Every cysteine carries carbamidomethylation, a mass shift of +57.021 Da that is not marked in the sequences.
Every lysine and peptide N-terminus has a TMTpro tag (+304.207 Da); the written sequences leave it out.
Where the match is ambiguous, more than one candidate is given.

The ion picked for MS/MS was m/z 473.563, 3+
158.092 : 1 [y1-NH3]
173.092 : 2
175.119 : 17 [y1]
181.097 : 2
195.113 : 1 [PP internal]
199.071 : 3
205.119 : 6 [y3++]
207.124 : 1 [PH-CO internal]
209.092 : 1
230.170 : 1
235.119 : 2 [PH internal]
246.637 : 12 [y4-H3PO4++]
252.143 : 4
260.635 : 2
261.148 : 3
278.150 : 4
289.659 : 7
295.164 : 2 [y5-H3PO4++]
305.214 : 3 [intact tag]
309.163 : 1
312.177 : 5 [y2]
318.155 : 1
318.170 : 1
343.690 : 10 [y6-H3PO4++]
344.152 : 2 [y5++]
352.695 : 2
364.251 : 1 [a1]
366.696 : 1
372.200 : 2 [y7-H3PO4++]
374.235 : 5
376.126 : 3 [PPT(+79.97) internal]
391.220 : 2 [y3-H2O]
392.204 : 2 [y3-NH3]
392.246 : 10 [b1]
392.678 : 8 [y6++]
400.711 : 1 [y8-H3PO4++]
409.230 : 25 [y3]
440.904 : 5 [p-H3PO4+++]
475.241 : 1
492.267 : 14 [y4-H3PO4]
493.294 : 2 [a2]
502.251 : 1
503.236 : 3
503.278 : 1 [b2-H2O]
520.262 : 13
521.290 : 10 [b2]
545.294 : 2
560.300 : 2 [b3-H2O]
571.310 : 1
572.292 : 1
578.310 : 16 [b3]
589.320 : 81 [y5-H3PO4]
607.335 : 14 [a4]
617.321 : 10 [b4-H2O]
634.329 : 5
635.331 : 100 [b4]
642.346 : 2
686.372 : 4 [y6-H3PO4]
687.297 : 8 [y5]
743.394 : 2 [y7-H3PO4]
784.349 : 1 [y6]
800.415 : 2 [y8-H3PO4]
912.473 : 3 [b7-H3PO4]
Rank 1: SEGGPPT(+79.97)PHR
Conf.: 0.99
Mods: phosphorylation on T7 | Backbone bonds with an ion: 8 of 9 | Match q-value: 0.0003 | Protein's organism: Homo sapiens | Order not fixed by the main ion series: P6-T7

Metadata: Sample source (organism): Homo sapiens. Sample conditions: run type: fraction series; extract: Fe-NTA phosphopeptide enrichment; fraction: 7. Proteins were cut into peptides with trypsin. The instrument in this experiment was Orbitrap Ascend; ions were fragmented by HCD.